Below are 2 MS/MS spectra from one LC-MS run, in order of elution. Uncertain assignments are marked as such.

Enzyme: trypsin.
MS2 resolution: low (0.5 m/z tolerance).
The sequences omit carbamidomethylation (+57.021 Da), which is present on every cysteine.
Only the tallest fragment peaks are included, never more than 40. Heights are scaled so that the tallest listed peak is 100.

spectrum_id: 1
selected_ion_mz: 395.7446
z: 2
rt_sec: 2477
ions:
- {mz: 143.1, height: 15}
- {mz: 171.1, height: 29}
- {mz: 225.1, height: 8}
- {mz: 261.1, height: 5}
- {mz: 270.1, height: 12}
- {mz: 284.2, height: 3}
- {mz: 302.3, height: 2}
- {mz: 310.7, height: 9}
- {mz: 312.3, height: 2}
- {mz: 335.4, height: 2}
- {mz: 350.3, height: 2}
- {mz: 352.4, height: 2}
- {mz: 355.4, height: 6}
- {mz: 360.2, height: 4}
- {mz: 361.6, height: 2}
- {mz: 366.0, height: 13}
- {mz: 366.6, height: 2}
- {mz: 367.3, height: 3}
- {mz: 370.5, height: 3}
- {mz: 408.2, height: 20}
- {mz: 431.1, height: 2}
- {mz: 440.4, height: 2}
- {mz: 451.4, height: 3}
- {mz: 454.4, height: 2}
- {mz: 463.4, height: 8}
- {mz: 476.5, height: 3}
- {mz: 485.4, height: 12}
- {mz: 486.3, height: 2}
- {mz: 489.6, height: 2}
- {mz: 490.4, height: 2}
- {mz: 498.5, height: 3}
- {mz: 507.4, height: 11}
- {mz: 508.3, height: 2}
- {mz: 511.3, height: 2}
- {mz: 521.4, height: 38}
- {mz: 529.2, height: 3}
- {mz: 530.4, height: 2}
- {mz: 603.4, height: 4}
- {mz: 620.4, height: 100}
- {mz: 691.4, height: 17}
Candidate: GILVFNK (50%); GIIVFNK (30%); something unlisted (20%)
Mass alone cannot separate the I and L versions.
Assigned peaks for the first candidate: y5 (620.4); b2 (171.1); y3 (408.2); a2 (143.1); y4 (507.4); y5^2+ (310.7); a4 (355.4); y2 (261.1); y5-NH3 (603.4); y6^2+ (367.3); b3 (284.2); y4 13C (508.3)

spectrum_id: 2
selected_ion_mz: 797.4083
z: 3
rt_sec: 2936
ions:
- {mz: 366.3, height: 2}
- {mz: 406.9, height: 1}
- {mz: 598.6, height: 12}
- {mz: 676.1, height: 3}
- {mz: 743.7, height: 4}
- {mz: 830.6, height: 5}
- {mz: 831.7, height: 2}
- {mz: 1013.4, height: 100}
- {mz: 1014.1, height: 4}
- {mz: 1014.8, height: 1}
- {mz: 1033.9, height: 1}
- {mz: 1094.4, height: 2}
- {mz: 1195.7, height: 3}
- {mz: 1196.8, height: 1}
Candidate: no peptide assigned